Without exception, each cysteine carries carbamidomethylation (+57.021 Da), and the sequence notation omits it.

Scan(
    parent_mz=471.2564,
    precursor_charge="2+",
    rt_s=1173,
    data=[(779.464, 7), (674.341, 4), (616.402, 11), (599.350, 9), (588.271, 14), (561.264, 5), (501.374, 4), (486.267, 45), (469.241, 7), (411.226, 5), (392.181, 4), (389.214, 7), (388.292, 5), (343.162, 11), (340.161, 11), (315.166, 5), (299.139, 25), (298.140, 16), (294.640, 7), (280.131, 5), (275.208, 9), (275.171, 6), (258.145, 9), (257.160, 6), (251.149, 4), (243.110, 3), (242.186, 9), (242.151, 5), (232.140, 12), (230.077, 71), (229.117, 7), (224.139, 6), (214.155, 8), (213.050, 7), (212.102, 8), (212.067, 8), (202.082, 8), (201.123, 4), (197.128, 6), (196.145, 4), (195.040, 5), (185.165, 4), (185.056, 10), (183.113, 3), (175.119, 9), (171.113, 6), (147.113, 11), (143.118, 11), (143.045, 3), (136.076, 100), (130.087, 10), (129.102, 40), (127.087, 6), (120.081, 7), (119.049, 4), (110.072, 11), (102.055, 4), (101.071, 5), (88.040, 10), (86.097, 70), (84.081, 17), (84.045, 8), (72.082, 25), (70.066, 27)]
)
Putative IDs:
#1 DNLLPNQK - near certain
Modified residues: none; Molecular formula: C40H68N12O14; Mass error: +0.5 ppm; Share of listed intensity explained: 50%; Bond coverage: 6 of 7; Protein: Shugoshin 2 (SGO2, Q562F6); Position in protein: 546-553; Protein's organism: Homo sapiens; Measured neutral mass: 940.498 Da; Residues the ladder does not order: D1-N2
Peak assignments:
* 230.08 = b2
* 86.10 = L/I immonium
* 486.27 = y4
* 129.10 = y1-H2O
* 70.07 = P immonium
* 84.08 = K-NH3 immonium
* 147.11 = y1
* 340.16 = internal PNQ
* 343.16 = b3
* 88.04 = a1
* 130.09 = y1-NH3
* 599.35 = y5
* 258.15 = y2-NH3
* 84.05 = Q-NH3 immonium
* 202.08 = a2
* 212.07 = b2-H2O
* 389.21 = y3
* 469.24 = y4-NH3
* 213.05 = b2-NH3
* 275.17 = y2
* 257.16 = y2-H2O
* 101.07 = Q immonium
* 315.17 = a3

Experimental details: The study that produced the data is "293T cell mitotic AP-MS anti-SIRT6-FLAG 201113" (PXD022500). The sample comes from Homo sapiens. Conditions of this sample: strain: HEK293T; material: cells; treatment: paclitaxel (mitotic arrest); time: mitosis; medium: DMEM with 10% fetal bovine serum; extract: anti-FLAG immunoprecipitation, in-gel digest. Enzymatic digestion was performed using trypsin. The measurements used Q Exactive HF as the mass spectrometer and HCD for fragmentation.